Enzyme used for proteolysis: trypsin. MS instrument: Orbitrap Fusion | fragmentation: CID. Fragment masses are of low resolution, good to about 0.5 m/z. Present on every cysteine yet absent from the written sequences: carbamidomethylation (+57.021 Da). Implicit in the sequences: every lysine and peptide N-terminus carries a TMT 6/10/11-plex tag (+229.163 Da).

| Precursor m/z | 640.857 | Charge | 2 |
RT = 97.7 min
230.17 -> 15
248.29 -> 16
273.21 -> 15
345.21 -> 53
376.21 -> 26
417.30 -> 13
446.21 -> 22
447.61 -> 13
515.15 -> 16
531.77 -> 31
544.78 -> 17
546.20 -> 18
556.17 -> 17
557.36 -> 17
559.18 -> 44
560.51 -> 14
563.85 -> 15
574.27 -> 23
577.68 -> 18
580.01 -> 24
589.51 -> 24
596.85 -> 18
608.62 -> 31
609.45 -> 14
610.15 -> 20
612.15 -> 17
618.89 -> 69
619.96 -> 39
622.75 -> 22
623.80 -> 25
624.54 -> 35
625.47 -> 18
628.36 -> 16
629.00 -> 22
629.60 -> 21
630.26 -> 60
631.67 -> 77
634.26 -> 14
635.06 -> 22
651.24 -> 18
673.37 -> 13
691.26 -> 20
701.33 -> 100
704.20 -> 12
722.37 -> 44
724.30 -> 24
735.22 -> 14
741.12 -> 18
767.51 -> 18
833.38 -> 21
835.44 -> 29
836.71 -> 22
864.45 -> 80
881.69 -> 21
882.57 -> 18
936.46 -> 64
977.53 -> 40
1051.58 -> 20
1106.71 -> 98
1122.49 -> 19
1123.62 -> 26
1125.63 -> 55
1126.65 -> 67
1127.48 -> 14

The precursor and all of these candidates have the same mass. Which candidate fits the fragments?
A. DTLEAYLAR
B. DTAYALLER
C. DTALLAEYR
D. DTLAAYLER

D.

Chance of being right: 99%
Fragment matches: 701.33 (b(5)), 1106.71 (b(8)), 864.45 (b(6)), 631.67 (prec-H2O 2+), 936.46 (y(8)), 630.26 (b(4)), 345.21 (b(1)), 559.18 (b(3)), 722.37 (y(6)), 977.53 (b(7)), 835.44 (y(7)), 446.21 (b(2)), 651.24 (y(5)), 634.26 (y(5)-NH3), 417.30 (y(3)), 673.37 (a(5))